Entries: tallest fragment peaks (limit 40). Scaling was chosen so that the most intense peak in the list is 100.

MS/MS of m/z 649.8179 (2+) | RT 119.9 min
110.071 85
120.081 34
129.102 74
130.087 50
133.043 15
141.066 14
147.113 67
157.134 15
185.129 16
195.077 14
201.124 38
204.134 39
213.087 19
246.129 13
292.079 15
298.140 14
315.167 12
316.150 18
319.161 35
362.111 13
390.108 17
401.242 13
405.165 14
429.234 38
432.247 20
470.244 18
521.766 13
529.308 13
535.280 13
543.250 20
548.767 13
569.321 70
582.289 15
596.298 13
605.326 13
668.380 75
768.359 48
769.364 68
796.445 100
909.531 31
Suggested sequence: GGDC(cam)IQVVH(cam)TR
Confidence: 0.70
Alternative assignments: other (confidence 0.30)
Annotation:
- 796.445: y6
- 110.071: immonium H
- 668.380: y5
- 569.321: y4
- 909.531: y7
- 470.244: y3
- 390.108: b4
- 133.043: immonium C(cam)
- 362.111: a4
- 535.280: y8++

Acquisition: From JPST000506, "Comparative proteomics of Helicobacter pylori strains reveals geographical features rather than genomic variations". Experimental condition: organism: Helicobacter pylori. Digestion protease: trypsin.